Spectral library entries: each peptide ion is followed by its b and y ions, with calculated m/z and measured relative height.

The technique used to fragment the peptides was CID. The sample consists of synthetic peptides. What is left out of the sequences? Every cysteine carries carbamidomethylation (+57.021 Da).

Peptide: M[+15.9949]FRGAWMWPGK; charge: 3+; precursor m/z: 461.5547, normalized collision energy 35
1) picco 487.266: 100.0 "y4"
2) picco 618.307: 72.7 "y5"
3) picco 383.179: 63.6 "b6(2+)"
4) picco 301.187: 52.3 "y3"
5) picco 579.271: 38.6 "b5"
6) picco 448.699: 36.4 "b7(2+)"
7) picco 402.697: 31.8 "y6(2+)"
8) picco 765.350: 29.5 "b6"
9) picco 541.739: 25.0 "b8(2+)"
10) picco 309.657: 20.5 "y5(2+)"
11) picco 244.137: 13.6 "y4(2+)"
12) picco 290.139: 13.6 "b5(2+)"
13) picco 896.391: 13.6 "b7"
14) picco 544.777: 11.4 "y9(2+)"
15) picco 804.386: 9.1 "y6"
16) picco 204.134: 4.5 "y2"
17) picco 438.215: 4.5 "y7(2+)"
18) picco 451.212: 4.5 "b3"
19) picco 590.265: 4.5 "b9(2+)"
20) picco 147.113: 2.3 "y1"
21) picco 508.234: 2.3 "b4"

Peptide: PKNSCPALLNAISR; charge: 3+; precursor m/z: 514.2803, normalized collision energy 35
1) picco 560.315: 100.0 "y5"
2) picco 673.399: 65.0 "y6"
3) picco 477.790: 53.0 "y9(2+)"
4) picco 491.263: 50.0 "b9(2+)"
5) picco 434.721: 49.0 "b8(2+)"
6) picco 375.235: 34.0 "y3"
7) picco 446.272: 32.0 "y4"
8) picco 786.483: 23.0 "y7"
9) picco 587.261: 21.0 "b5"
10) picco 548.284: 18.0 "b10(2+)"
11) picco 378.179: 16.0 "b7(2+)"
12) picco 429.264: 16.0 "y8(2+)"
13) picco 868.435: 16.0 "b8"
14) picco 262.151: 15.0 "y2"
15) picco 583.803: 15.0 "b11(2+)"
16) picco 683.861: 10.0 "b13(2+)"
17) picco 640.345: 9.0 "b12(2+)"
18) picco 684.313: 9.0 "b6"
19) picco 755.350: 9.0 "b7"
20) picco 337.203: 8.0 "y6(2+)"
21) picco 427.230: 6.0 "b4"
22) picco 722.390: 6.0 "y13(2+)"
23) picco 981.519: 6.0 "b9"
24) picco 175.119: 5.0 "y1"
25) picco 658.343: 5.0 "y12(2+)"
26) picco 280.661: 4.0 "y5(2+)"
27) picco 294.134: 4.0 "b5(2+)"
28) picco 342.660: 4.0 "b6(2+)"
29) picco 393.745: 4.0 "y7(2+)"
30) picco 226.155: 3.0 "b2"
31) picco 340.198: 3.0 "b3"
32) picco 857.520: 3.0 "y8"
33) picco 557.805: 2.0 "y10(2+)"
34) picco 954.573: 2.0 "y9"
35) picco 601.322: 1.0 "y11(2+)"

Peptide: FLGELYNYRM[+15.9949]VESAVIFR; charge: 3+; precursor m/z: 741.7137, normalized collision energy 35
1) picco 981.991: 100.0 "y16(2+)"
2) picco 832.417: 35.0 "y13(2+)"
3) picco 888.959: 22.0 "y14(2+)"
4) picco 692.409: 12.0 "y6"
5) picco 693.864: 9.0 "y11(2+)"
6) picco 534.340: 8.0 "y4"
7) picco 701.845: 8.0 "b11(2+)"
8) picco 612.332: 7.0 "y10(2+)"
9) picco 750.885: 7.0 "y12(2+)"
10) picco 821.452: 7.0 "y7"
11) picco 261.160: 6.0 "b2"
12) picco 766.366: 6.0 "b12(2+)"
13) picco 953.480: 6.0 "y15(2+)"
14) picco 447.224: 5.0 "b4"
15) picco 723.371: 5.0 "b6"
16) picco 560.308: 4.0 "b5"
17) picco 652.311: 4.0 "b10(2+)"
18) picco 951.477: 4.0 "b16(2+)"
19) picco 435.271: 3.0 "y3"
20) picco 605.377: 3.0 "y5"
21) picco 318.181: 2.0 "b3"
22) picco 809.882: 2.0 "b13(2+)"
23) picco 837.414: 2.0 "b7"
24) picco 845.401: 2.0 "b14(2+)"
25) picco 894.935: 2.0 "b15(2+)"
26) picco 1067.555: 2.0 "y9"
27) picco 1223.656: 2.0 "y10"
28) picco 322.187: 1.0 "y2"
29) picco 578.793: 1.0 "b9(2+)"
30) picco 920.520: 1.0 "y8"
31) picco 1000.477: 1.0 "b8"

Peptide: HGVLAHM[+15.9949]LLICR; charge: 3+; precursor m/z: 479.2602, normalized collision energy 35
1) picco 381.689: 100.0 "b7(2+)"
2) picco 308.172: 59.4 "b6(2+)"
3) picco 649.857: 59.4 "y11(2+)"
4) picco 674.402: 59.4 "y5"
5) picco 438.231: 53.1 "b8(2+)"
6) picco 448.234: 53.1 "y3"
7) picco 561.318: 43.8 "y4"
8) picco 411.222: 25.0 "y6(2+)"
9) picco 615.336: 21.9 "b6"
10) picco 821.437: 21.9 "y6"
11) picco 335.150: 12.5 "y2"
12) picco 571.812: 12.5 "y9(2+)"
13) picco 621.346: 12.5 "y10(2+)"
14) picco 294.156: 9.4 "b3"
15) picco 407.240: 9.4 "b4"
16) picco 494.773: 9.4 "b9(2+)"
17) picco 195.088: 6.2 "b2"
18) picco 515.270: 6.2 "y8(2+)"
19) picco 551.315: 6.2 "b10(2+)"

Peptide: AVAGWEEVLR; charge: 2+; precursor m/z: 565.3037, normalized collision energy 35
1) picco 480.251: 100.0 "y8(2+)"
2) picco 959.495: 87.0 "y8"
3) picco 645.357: 53.0 "y5"
4) picco 888.457: 49.0 "y7"
5) picco 831.436: 24.0 "y6"
6) picco 485.251: 21.0 "b5"
7) picco 516.314: 20.0 "y4"
8) picco 288.203: 12.0 "y2"
9) picco 955.488: 11.0 "b9"
10) picco 416.222: 10.0 "y6(2+)"
11) picco 387.271: 9.0 "y3"
12) picco 842.404: 9.0 "b8"
13) picco 171.113: 8.0 "b2"
14) picco 242.150: 8.0 "b3"
15) picco 614.293: 8.0 "b6"
16) picco 299.171: 6.0 "b4"
17) picco 529.785: 6.0 "y9(2+)"
18) picco 743.336: 5.0 "b7"
19) picco 175.119: 4.0 "y1"
20) picco 444.732: 3.0 "y7(2+)"

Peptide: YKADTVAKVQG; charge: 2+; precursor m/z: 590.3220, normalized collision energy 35
1) picco 888.479: 100.0 "y9"
2) picco 552.806: 42.0 "b10(2+)"
3) picco 292.166: 30.0 "b2"
4) picco 702.414: 30.0 "y7"
5) picco 502.298: 29.0 "y5"
6) picco 817.441: 27.0 "y8"
7) picco 508.790: 25.0 "y10(2+)"
8) picco 976.546: 25.0 "b9"
9) picco 678.346: 21.0 "b6"
10) picco 478.230: 20.0 "b4"
11) picco 749.383: 17.0 "b7"
12) picco 877.478: 16.0 "b8"
13) picco 431.261: 15.0 "y4"
14) picco 363.203: 11.0 "b3"
15) picco 601.367: 11.0 "y6"
16) picco 579.277: 7.0 "b5"
17) picco 303.166: 6.0 "y3"
18) picco 488.777: 6.0 "b9(2+)"
19) picco 204.098: 5.0 "y2"
20) picco 339.676: 1.0 "b6(2+)"

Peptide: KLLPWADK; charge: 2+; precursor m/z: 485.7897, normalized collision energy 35
1) picco 616.309: 100.0 "y5"
2) picco 842.477: 90.0 "y7"
3) picco 729.393: 83.0 "y6"
4) picco 355.270: 23.0 "b3"
5) picco 824.466: 18.0 "b7"
6) picco 242.186: 6.0 "b2"
7) picco 709.440: 5.0 "b6"
8) picco 262.140: 4.0 "y2"
9) picco 333.177: 4.0 "y3"
10) picco 519.256: 4.0 "y4"
11) picco 147.113: 3.0 "y1"
12) picco 638.402: 3.0 "b5"
13) picco 365.200: 2.0 "y6(2+)"